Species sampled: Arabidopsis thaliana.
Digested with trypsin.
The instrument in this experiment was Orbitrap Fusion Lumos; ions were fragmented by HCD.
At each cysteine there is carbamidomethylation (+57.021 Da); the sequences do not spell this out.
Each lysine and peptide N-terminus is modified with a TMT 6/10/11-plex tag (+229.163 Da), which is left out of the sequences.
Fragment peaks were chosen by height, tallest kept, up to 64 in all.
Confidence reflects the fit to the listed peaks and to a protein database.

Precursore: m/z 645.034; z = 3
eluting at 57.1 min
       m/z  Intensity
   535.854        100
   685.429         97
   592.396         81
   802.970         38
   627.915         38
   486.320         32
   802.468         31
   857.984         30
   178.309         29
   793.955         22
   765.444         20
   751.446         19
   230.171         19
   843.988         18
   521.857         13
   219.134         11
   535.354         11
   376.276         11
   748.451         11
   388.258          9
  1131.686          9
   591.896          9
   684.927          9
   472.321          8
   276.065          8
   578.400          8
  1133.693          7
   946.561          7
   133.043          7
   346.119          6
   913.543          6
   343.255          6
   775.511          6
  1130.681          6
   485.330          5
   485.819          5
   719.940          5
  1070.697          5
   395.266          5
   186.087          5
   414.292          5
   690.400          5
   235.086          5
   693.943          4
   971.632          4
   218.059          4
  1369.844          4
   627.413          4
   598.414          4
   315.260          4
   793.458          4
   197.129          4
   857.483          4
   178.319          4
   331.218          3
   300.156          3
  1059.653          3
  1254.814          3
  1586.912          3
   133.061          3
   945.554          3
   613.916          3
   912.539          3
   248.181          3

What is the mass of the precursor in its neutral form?
1932.080 Da, from (m/z − 1.00728) × 3.

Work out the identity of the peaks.
* 219.134 = y2
* 331.218 = b1
* 775.511 = b3
* 388.258 = b3^2
* 971.632 = b5
* 486.320 = b5^2
* 1070.697 = b6
* 535.854 = b6^2
* 592.396 = b7^2
* 1254.814 = b8
* 627.915 = b8^2
* 1369.844 = b9
* 685.429 = b9^2
* 765.444 = b10^2
* 1586.912 = b11
* 793.955 = b11^2
* 857.984 = b12^2
* 186.087 = internal-GQ
* 197.129 = internal-PV
* 218.059 = internal-CG
* 276.065 = internal-DC
* 300.156 = internal-IAD
* 346.119 = internal-CGQ
* 133.043 = imm. C(cam)
* 230.171 = whole tag

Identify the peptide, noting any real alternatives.
- TSKPVVIADCGQIS	high, 99%

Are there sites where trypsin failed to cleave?
None.

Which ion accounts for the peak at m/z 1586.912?
The signal at m/z 1586.912 is annotated b11: the first 11 residues (TSKPVVIADCG), charge 1+.